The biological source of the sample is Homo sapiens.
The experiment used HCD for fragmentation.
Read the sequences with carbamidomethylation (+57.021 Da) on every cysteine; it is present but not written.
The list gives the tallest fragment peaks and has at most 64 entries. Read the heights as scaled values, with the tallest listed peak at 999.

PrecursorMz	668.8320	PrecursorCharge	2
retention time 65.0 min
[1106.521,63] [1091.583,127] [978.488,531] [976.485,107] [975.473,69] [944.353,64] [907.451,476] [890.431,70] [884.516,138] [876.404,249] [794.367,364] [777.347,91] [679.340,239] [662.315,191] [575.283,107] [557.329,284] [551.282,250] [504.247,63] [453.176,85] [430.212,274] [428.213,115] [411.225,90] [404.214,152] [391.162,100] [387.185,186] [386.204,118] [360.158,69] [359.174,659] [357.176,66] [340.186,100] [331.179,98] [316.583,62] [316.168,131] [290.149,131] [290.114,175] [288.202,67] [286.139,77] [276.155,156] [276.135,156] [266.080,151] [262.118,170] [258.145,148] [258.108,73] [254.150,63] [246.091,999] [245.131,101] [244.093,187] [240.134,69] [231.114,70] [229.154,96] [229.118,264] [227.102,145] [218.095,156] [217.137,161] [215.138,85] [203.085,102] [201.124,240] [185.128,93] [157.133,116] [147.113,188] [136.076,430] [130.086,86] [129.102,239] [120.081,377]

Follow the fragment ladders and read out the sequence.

The precursor at m/z 668.8320, charge 2+, has a neutral mass of 1335.649 Da.

Reading from the C-terminal end, the y series starts at water plus a proton (19.018):
y1 147.113: +128.095 = K
y2 276.155: +129.042 = E
y3 404.214: +128.059 = Q
y4 551.282: +147.068 = F
y5 679.340: +128.058 = Q
y6 794.367: +115.027 = D
y7 907.451: +113.084 = L/I
y8 978.488: +71.037 = A
y9 1091.583: +113.095 = L/I
What is left from the last y ion to MH+: 245.07 = tentatively M + N, order unknown

b fragments, read from the N-terminus, starting with one proton (1.007):
b2 246.091: +245.084 = tentatively M + N, order unknown
b3 359.174: +113.083 = L/I
b4 430.212: +71.038 = A

Sequence with mass gaps: <gap 245.084>LALDQFQEK. Each L may be isoleucine.

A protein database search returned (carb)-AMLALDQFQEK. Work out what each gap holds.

Gap 245.084 -> (carb)-AM (245.083)
Total: 1335.649 Da calculated, 1335.649 Da from the precursor.

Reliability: firm, 99%
Peak assignments:
  120.081 F immonium
  129.102 y(1)-H2O
  130.086 y(1)-NH3
  147.113 y(1)
  157.133 int. LA-CO
  185.128 int. LA
  201.124 int. LD-CO
  217.137 int. ML-CO
  218.095 a(2)
  229.118 int. LD
  244.093 int. DQ
  245.131 int. ML
  246.091 b(2)
  258.108 int. QE
  258.145 y(2)-H2O
  276.135 int. QF
  276.155 y(2)
  316.168 int. MLA
  331.179 a(3)
  357.176 int. LDQ
  359.174 b(3)
  386.204 y(3)-H2O
  387.185 y(3)-NH3
  391.162 int. DQF
  404.214 y(3)
  428.213 int. ALDQ
  430.212 b(4)
  504.247 int. LDQF
  551.282 y(4)
  662.315 y(5)-NH3
  679.340 y(5)
  777.347 y(6)-NH3
  794.367 y(6)
  890.431 y(7)-NH3
  907.451 y(7)
  978.488 y(8)
  1091.583 y(9)